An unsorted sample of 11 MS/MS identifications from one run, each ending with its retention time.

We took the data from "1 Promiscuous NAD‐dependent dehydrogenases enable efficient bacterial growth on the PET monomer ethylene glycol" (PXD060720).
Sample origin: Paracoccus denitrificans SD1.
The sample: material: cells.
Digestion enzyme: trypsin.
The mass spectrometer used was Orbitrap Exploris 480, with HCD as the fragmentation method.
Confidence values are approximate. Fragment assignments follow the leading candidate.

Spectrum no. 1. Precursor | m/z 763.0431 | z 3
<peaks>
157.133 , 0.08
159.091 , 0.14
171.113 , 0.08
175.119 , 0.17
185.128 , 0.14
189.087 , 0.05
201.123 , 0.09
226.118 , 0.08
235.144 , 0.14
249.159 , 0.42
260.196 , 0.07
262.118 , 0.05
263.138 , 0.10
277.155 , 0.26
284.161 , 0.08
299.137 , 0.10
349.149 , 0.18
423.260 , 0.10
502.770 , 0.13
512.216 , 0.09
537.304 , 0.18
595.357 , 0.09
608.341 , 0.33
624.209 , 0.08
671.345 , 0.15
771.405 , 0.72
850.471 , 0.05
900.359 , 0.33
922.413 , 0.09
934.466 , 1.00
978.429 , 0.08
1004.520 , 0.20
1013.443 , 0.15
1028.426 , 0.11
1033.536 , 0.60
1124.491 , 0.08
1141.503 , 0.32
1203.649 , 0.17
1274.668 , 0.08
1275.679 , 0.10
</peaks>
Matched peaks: {"260.196": "y2 +LK", "423.260": "y3 +Y", "537.304": "y4 +N", "608.341": "y5 +A", "771.405": "y6 +Y", "934.466": "y7 +Y", "1033.536": "y8 +V", "1203.649": "y10 +GI", "1274.668": "y11 +A", "277.155": "b2 +IY", "900.359": "b7", "1013.443": "b8 +L", "1141.503": "b10 +AG", "249.159": "a2", "157.133": "internal-LA-28", "171.113": "internal-GI", "185.128": "internal-LA", "235.144": "internal-VY-28", "263.138": "internal-VY", "349.149": "internal-YAN", "512.216": "internal-YYAN", "1275.679": "y11 M+1"}
Best candidate: IYYEDTDLAGIVYYANYLK
Probability correct: 0.99
Other possibilities: nothing close
Retention time: 103.3 min

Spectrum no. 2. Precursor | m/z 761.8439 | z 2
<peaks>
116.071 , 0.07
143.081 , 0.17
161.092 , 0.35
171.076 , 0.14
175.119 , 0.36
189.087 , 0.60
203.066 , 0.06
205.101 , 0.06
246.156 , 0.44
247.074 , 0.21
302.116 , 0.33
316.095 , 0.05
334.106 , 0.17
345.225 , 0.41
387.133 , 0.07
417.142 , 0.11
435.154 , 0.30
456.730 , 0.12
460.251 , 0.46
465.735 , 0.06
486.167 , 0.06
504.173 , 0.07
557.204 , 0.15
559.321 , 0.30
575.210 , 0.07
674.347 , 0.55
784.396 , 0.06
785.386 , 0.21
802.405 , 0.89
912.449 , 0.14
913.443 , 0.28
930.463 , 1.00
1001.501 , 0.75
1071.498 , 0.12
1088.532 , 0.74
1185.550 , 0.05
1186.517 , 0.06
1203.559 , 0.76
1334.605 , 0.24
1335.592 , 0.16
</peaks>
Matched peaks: {"175.119": "y1 +R", "246.156": "y2 +A", "345.225": "y3 +V", "460.251": "y4 +D", "559.321": "y5 +V", "674.347": "y6 +D", "802.405": "y7 +Q", "930.463": "y8 +Q", "465.735": "y8(2+)", "1001.501": "y9 +A", "1088.532": "y10 +S", "1203.559": "y11 +D", "1334.605": "y12 +M", "189.087": "b2 +ST", "435.154": "b4 +MD", "784.396": "y7-18", "785.386": "y7-17", "912.449": "y8-18", "913.443": "y8-17", "456.730": "y8-18(2+)", "1071.498": "y10-17", "1185.550": "y11-18", "171.076": "b2-18", "302.116": "b3-18", "417.142": "b4-18", "504.173": "b5-18", "575.210": "b6-18", "161.092": "a2", "203.066": "internal-DS", "247.074": "internal-MD", "316.095": "internal-MDS-18", "334.106": "internal-MDS"}
Best candidate: STMDSAQQDVDVAR
Probability correct: 0.99
Other possibilities: nothing close
Retention time: 25.2 min

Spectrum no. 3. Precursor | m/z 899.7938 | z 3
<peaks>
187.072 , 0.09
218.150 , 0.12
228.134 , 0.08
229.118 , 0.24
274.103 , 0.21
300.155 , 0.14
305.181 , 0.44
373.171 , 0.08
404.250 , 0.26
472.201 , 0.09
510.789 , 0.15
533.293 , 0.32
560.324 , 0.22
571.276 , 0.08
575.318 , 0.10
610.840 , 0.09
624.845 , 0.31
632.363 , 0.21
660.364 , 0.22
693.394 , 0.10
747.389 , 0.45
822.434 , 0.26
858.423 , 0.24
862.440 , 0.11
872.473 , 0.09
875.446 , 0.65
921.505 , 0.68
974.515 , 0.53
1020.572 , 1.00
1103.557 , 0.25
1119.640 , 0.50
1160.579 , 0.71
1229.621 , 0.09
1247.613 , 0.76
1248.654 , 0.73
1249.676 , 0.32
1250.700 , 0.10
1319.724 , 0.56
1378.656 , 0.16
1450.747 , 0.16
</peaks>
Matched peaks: {"218.150": "y2 +AK", "305.181": "y3 +S", "404.250": "y4 +V", "533.293": "y5 +E", "632.363": "y6 +V", "747.389": "y7 +D", "875.446": "y8 +Q", "974.515": "y9 +V", "1103.557": "y10 +E", "1160.579": "y11 +G", "1247.613": "y12 +S", "1378.656": "y13 +M", "693.394": "b6", "822.434": "b7 +E", "921.505": "b8 +V", "1020.572": "b9 +V", "510.789": "b9(2+)", "1119.640": "b10 +V", "560.324": "b10(2+)", "624.845": "b11(2+) +E", "1319.724": "b12 +A", "660.364": "b12(2+)", "862.440": "b16(2+)", "858.423": "y8-17", "187.072": "internal-GE", "228.134": "internal-VQ", "229.118": "internal-DL", "274.103": "internal-SGE", "300.155": "internal-VEA", "373.171": "internal-SGEV", "472.201": "internal-EVQD"}
Best candidate: TDLLLHEVVVEAMSGEVQDVEVSAK
Probability correct: 0.99
Other possibilities: nothing close
Retention time: 102.5 min

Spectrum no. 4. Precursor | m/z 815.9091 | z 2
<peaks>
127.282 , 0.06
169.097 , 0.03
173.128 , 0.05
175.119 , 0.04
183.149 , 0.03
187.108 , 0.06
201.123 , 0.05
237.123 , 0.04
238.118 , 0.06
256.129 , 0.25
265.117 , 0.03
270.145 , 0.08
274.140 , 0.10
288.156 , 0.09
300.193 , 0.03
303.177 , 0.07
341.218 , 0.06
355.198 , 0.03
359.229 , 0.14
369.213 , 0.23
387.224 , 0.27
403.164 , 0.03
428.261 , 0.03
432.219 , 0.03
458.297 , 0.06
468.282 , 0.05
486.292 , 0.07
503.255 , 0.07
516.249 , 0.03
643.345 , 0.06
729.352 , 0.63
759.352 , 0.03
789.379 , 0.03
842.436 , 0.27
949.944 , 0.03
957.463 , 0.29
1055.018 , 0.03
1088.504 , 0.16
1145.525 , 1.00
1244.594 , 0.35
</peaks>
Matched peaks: {"175.119": "y1 +R", "303.177": "y2 +Q", "432.219": "y3 +E", "503.255": "y4 +A", "729.352": "y6 +PE", "842.436": "y7 +I", "957.463": "y8 +D", "1088.504": "y9 +M", "1145.525": "y10 +G", "1244.594": "y11 +V", "187.108": "b2 +VS", "274.140": "b3 +S", "387.224": "b4 +L", "486.292": "b5 +V", "789.379": "b8 +GMD", "169.097": "b2-18", "256.129": "b3-18", "369.213": "b4-18", "468.282": "b5-18", "359.229": "a4", "458.297": "a5", "173.128": "internal-SL-28", "201.123": "internal-SL", "270.145": "internal-SSL-18", "288.156": "internal-SSL", "300.193": "internal-SLV", "403.164": "internal-VGMD"}
Best candidate: VSSLVGMDIPEAEQR
Probability correct: 0.99
Other possibilities: nothing close
Retention time: 58.9 min

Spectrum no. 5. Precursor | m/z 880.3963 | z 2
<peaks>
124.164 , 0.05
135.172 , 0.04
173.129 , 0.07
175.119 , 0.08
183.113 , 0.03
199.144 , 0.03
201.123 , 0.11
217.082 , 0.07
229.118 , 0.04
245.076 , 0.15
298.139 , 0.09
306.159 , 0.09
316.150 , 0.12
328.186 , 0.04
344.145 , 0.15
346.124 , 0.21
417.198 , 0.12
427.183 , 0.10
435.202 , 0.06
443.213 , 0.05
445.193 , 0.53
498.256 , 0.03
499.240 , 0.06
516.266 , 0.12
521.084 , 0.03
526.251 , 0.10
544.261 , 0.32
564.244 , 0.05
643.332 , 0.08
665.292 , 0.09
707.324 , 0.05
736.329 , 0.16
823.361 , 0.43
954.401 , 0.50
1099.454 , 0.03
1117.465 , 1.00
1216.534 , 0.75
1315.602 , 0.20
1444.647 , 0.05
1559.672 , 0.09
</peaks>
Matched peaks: {"175.119": "y1 +R", "306.159": "y2 +M", "435.202": "y3 +E", "564.244": "y4 +E", "665.292": "y5 +T", "736.329": "y6 +A", "823.361": "y7 +S", "954.401": "y8 +M", "1117.465": "y9 +Y", "1216.534": "y10 +V", "1315.602": "y11 +V", "1444.647": "y12 +E", "1559.672": "y13 +D", "201.123": "b2 +VT", "316.150": "b3 +D", "445.193": "b4 +E", "544.261": "b5 +V", "643.332": "b6 +V", "1099.454": "y9-18", "183.113": "b2-18", "298.139": "b3-18", "427.183": "b4-18", "526.251": "b5-18", "173.129": "a2", "417.198": "a4", "516.266": "a5", "199.144": "internal-VV", "217.082": "internal-TD", "229.118": "internal-EV", "245.076": "internal-DE", "328.186": "internal-EVV", "344.145": "internal-DEV", "346.124": "internal-TDE", "443.213": "internal-DEVV"}
Best candidate: VTDEVVYMSATEEMR
Probability correct: 0.99
Other possibilities: nothing close
Retention time: 57.1 min

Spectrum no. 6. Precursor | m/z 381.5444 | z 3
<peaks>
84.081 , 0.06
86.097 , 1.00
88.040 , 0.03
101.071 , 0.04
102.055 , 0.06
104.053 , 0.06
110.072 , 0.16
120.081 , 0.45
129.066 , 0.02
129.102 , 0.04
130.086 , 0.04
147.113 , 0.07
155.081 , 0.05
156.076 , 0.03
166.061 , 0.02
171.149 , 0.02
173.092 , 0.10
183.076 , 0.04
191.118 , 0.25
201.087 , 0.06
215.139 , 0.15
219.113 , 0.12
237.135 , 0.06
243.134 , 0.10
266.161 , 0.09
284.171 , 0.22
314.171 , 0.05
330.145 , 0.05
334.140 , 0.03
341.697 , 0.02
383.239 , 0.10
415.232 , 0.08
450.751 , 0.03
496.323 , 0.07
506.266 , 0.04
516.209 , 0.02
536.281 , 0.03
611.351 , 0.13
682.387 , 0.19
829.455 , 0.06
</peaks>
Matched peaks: {"147.113": "y1 +K", "284.171": "y2 +H", "383.239": "y3 +V", "496.323": "y4 +I", "611.351": "y5 +D", "682.387": "y6 +A", "341.697": "y6(2+)", "829.455": "y7 +F", "415.232": "y7(2+)", "450.751": "y8(2+) +A", "243.134": "b2 +IE", "314.171": "b3 +A", "129.102": "y1-18", "130.086": "y1-17", "266.161": "y2-18", "506.266": "y9-18(2+)", "215.139": "a2", "173.092": "internal-EA-28", "183.076": "internal-EA-18", "191.118": "internal-AF-28", "201.087": "internal-EA", "219.113": "internal-AF", "237.135": "internal-VH", "334.140": "internal-FAD", "84.081": "imm. K-17", "86.097": "imm. L/I", "88.040": "imm. D", "102.055": "imm. E", "110.072": "imm. H", "120.081": "imm. F"}
Best candidate: IEAFADIVHK
Probability correct: 0.99
Other possibilities: nothing close
Retention time: 47.6 min

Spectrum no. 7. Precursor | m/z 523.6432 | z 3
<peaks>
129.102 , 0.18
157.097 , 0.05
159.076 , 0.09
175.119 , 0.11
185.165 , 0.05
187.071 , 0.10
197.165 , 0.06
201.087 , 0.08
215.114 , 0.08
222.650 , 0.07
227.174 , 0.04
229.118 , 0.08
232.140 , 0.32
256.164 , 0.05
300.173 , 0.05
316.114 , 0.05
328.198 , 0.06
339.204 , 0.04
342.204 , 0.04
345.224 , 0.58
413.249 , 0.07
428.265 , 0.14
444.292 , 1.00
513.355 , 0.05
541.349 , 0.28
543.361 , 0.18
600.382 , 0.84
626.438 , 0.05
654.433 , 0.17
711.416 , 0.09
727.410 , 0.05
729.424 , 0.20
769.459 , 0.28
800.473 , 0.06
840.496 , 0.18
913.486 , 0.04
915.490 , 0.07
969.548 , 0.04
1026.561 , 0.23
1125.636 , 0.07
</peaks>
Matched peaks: {"175.119": "y1 +R", "232.140": "y2 +G", "345.224": "y3 +L", "444.292": "y4 +V", "222.650": "y4(2+)", "543.361": "y5 +V", "600.382": "y6 +G", "729.424": "y7 +E", "915.490": "y9 +DA", "428.265": "b3 +KWI", "541.349": "b4 +L", "654.433": "b5 +I", "769.459": "b6 +D", "840.496": "b7 +A", "969.548": "b8 +E", "1026.561": "b9 +G", "1125.636": "b10 +V", "215.114": "y2-17", "328.198": "y3-17", "711.416": "y7-18", "513.355": "a4", "626.438": "a5", "129.102": "internal-GV-28", "157.097": "internal-GV", "159.076": "internal-DA-28", "187.071": "internal-DA", "201.087": "internal-AE", "227.174": "internal-IL", "229.118": "internal-ID", "256.164": "internal-GVV", "316.114": "internal-DAE", "342.204": "internal-LID"}
Best candidate: KWILIDAEGVVLGR
Probability correct: 0.99
Other possibilities: nothing close
Retention time: 87.1 min

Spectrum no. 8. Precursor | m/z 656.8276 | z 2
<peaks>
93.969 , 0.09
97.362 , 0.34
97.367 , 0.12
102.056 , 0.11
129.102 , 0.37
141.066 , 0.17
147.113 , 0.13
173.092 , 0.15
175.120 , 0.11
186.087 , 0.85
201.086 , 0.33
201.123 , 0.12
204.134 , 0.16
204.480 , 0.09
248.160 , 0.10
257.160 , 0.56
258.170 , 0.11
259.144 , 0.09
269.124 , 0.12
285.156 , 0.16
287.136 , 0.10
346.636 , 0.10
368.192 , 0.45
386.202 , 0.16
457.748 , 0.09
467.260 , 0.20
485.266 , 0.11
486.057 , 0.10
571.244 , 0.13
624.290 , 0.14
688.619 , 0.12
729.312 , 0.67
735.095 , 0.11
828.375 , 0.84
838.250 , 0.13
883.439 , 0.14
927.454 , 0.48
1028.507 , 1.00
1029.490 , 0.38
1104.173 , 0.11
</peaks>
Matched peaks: {"147.113": "y1 +K", "204.134": "y2 +G", "571.244": "y5 +HDD", "729.312": "y7 +SA", "828.375": "y8 +V", "927.454": "y9 +V", "1028.507": "y10 +T", "186.087": "b3 +GGA", "285.156": "b4 +V", "386.202": "b5 +T", "485.266": "b6 +V", "129.102": "y1-18", "368.192": "b5-18", "467.260": "b6-18", "257.160": "a4", "201.123": "internal-VT"}
Best candidate: GGAVTVVSAHDDGK
Probability correct: 0.99
Other possibilities: nothing close
Retention time: 17.3 min

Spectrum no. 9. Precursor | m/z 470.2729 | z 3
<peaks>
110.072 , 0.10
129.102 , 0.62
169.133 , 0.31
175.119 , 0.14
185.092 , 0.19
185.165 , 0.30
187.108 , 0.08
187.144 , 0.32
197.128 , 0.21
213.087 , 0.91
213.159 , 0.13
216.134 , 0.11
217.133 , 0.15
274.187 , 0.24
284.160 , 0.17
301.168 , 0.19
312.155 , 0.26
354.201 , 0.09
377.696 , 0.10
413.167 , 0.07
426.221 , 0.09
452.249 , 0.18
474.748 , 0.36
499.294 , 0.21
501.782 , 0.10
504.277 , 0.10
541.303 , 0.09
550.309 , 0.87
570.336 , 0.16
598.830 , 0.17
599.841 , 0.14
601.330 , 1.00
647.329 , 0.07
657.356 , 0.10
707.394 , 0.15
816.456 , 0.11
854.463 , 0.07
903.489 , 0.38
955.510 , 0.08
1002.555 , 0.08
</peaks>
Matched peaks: {"175.119": "y1 +R", "499.294": "y4 +PVQ", "570.336": "y5 +A", "707.394": "y6 +H", "354.201": "y6(2+)", "854.463": "y7 +F", "955.510": "y8 +T", "598.830": "y11(2+) +AAV", "213.159": "b2 +VL", "185.165": "a2", "110.072": "imm. H"}
Best candidate: VLAAVTFHAPVQR
Probability correct: 0.99
Other possibilities: nothing close
Retention time: 49.4 min

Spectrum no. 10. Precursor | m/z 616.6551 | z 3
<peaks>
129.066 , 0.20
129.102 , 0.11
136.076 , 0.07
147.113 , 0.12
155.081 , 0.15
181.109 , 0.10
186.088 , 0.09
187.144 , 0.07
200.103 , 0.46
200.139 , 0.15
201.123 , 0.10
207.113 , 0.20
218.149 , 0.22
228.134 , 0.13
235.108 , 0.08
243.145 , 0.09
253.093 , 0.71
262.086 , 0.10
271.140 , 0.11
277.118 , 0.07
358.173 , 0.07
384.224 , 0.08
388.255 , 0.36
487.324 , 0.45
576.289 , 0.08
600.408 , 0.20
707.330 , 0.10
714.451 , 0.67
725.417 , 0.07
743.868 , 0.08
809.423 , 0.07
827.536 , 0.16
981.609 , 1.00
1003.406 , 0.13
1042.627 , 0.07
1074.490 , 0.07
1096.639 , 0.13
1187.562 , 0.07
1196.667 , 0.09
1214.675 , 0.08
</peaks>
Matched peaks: {"147.113": "y1 +K", "218.149": "y2 +A", "388.255": "y4 +GI", "487.324": "y5 +V", "600.408": "y6 +I", "714.451": "y7 +N", "827.536": "y8 +I", "1042.627": "y11 +GGT", "1214.675": "y13 +GD", "129.066": "b2 +GA", "200.103": "b3 +A", "271.140": "b4 +A", "358.173": "b5 +S", "129.102": "y1-18", "200.139": "y2-18", "201.123": "y2-17", "1196.667": "y13-18", "1003.406": "b12-18", "243.145": "a4", "207.113": "internal-SF-28", "228.134": "internal-IN", "235.108": "internal-SF", "277.118": "internal-FE", "384.224": "internal-NIVG"}
Best candidate: GAAASFEGDGGTINIVGIAK
Probability correct: 0.99
Other possibilities: nothing close
Retention time: 69.9 min

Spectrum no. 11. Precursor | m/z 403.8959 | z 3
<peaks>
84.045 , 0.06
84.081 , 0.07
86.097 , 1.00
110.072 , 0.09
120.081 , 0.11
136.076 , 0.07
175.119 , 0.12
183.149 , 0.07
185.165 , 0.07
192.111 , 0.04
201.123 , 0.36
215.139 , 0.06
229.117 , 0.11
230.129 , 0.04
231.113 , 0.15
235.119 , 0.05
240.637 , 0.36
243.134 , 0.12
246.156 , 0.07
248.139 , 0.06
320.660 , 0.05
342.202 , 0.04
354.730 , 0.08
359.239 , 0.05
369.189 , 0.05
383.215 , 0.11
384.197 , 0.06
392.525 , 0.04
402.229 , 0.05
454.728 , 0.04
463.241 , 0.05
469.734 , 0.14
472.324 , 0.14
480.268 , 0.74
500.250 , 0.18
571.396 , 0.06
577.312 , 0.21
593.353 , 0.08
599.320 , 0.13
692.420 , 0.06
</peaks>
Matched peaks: {"175.119": "y1 +R", "246.156": "y2 +A", "383.215": "y3 +H", "192.111": "y3(2+)", "480.268": "y4 +P", "240.637": "y4(2+)", "593.353": "y5 +I", "692.420": "y6 +V", "463.241": "y4-17", "402.229": "y7-18(2+)", "500.250": "b4-18", "599.320": "b5-18", "248.139": "a2", "201.123": "internal-EV-28", "215.139": "internal-IE-28", "229.117": "internal-EV", "235.119": "internal-PH", "243.134": "internal-IE", "342.202": "internal-IEV", "84.045": "imm. E-18", "86.097": "imm. L/I", "110.072": "imm. H", "120.081": "imm. F"}
Best candidate: QFIEVIPHAR
Probability correct: 0.99
Other possibilities: nothing close
Retention time: 48.3 min